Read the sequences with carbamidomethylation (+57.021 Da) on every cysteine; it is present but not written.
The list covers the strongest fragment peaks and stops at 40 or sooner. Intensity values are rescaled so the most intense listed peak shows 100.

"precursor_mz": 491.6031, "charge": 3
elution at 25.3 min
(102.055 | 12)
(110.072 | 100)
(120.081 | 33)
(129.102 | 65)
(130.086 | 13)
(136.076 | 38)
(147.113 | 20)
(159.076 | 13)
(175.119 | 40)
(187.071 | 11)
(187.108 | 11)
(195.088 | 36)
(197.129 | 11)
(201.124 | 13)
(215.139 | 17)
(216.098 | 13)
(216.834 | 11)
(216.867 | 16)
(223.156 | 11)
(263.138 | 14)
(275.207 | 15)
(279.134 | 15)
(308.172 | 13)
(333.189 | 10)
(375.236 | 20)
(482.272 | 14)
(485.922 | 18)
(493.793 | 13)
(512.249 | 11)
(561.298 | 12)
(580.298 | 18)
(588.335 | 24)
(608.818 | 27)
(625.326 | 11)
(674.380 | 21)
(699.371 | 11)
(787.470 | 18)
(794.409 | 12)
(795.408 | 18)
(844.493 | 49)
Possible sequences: {"QSVSQLIEPTDKK": "90%"}
Modified residues: none | Calculated mass: 1471.7882 Da | Intensity explained: 26% | Bond coverage: 4 of 12 | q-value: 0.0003 | Order not shown by the fragments: Q1-S2, V3-E8, P9-D11
Ion assignments:
102.055,E immonium
129.102,y1-H2O
130.086,y1-NH3
147.113,y1
187.108,y3-NH3(2+)
216.098,b2
275.207,y2
485.922,p-NH3(3+)
512.249,b5-H2O
588.335,y5
625.326,b6-H2O
699.371,y6-H2O

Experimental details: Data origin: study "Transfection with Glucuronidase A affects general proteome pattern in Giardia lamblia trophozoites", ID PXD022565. Source organism: Giardia duodenalis assemblage B. Conditions of this sample: strain: WBC6; material: trophozoites; genotype: wild type (untransfected); medium: modified TYI-S-33. For digestion, trypsin was used. MS2 spectra: HCD, acquired on Q Exactive HF.